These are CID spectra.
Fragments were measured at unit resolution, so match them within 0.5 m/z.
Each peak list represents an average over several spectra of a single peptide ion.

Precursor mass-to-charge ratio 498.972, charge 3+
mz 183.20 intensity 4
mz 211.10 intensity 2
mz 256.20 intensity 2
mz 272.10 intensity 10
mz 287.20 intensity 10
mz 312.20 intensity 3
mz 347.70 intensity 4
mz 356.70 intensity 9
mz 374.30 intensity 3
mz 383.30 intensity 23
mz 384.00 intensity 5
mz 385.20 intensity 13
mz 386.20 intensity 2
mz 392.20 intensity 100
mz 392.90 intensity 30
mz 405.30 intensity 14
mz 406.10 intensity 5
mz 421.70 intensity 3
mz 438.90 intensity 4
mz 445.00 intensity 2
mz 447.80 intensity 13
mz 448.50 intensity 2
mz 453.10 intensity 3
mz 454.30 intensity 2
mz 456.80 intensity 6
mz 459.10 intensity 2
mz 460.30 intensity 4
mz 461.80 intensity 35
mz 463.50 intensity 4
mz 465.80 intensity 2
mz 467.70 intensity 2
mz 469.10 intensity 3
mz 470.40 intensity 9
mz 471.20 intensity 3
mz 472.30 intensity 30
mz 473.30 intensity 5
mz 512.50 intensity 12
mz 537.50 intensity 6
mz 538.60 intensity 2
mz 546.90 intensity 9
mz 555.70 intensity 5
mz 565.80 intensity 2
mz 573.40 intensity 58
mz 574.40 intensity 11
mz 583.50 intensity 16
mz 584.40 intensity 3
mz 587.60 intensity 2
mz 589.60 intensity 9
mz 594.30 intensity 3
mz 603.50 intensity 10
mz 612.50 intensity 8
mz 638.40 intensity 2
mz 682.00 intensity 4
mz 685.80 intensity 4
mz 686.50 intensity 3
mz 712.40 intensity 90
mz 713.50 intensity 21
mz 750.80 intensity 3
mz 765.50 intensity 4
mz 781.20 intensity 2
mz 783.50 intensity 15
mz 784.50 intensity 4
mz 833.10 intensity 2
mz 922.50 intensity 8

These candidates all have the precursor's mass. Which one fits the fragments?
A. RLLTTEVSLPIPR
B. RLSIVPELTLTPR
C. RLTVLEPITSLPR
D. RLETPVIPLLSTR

Choice C (RLTVLEPITSLPR). Number of matched b and y ions: 7 for A, 6 for B, 19 for C and 3 for D.

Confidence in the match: 99%
Annotation: 392.20 -> y(7)++, 712.40 -> b(6), 573.40 -> y(5), 461.80 -> b(8)++, 472.30 -> y(4), 383.30 -> y(7)-H2O++, 713.50 -> b(6) isotope, 583.50 -> b(5), 783.50 -> y(7), 405.30 -> b(7)++, 385.20 -> y(3), 447.80 -> y(8)-H2O++, 512.50 -> b(9)++, 574.40 -> y(5) isotope, 603.50 -> b(11)-H2O++, 272.10 -> y(2), 287.20 -> y(5)++, 546.90 -> b(10)-H2O++, 470.40 -> b(4), 356.70 -> b(6)++, 612.50 -> b(11)++, 922.50 -> b(8), 456.80 -> y(8)++, 473.30 -> y(4) isotope, 784.50 -> y(7) isotope, 686.50 -> y(6), 584.40 -> b(5) isotope, 471.20 -> b(4) isotope, 386.20 -> y(3) isotope